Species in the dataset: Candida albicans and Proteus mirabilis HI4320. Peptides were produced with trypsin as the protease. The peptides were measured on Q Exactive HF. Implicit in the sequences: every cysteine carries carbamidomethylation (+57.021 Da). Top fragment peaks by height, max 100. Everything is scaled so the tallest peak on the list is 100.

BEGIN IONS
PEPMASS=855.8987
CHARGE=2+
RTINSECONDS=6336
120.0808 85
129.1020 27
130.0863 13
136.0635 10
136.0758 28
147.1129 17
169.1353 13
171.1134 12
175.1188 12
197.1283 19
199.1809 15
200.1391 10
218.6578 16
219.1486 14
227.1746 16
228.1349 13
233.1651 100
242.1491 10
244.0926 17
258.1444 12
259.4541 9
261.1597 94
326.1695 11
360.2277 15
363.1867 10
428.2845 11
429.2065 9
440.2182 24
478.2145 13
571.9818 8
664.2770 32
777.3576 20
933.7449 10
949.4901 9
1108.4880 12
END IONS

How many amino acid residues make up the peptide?
Residues: 16.

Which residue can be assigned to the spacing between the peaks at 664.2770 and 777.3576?
Observed 113.0806, residue mass 113.0841, matched to leucine or isoleucine (L/I).

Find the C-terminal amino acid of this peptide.
Lysine, symbol K.

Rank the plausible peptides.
{"IFVAGDMAELGEDSEK": "99%"}

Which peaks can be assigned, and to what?
120.08: imm(F), 129.10: y1-H2O, 130.09: y1-NH3, 147.11: y1, 171.11: VA internal, 228.13: VAG internal, 233.17: a2, 244.09: AGD internal, 258.14: y2-H2O, 261.16: b2, 360.23: b3, 363.19: y3, 478.21: y4, 664.28: y6, 777.36: y7, 1108.49: y10

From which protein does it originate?
UDP-N-acetylmuramoyl-tripeptide--D-alanyl-D-alanine ligase (murF, B4F115, Proteus mirabilis), residues 363 to 378.

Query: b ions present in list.
b2 and b3.

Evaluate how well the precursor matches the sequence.
We calculate m/z 855.8982, so the error is +0.6 ppm.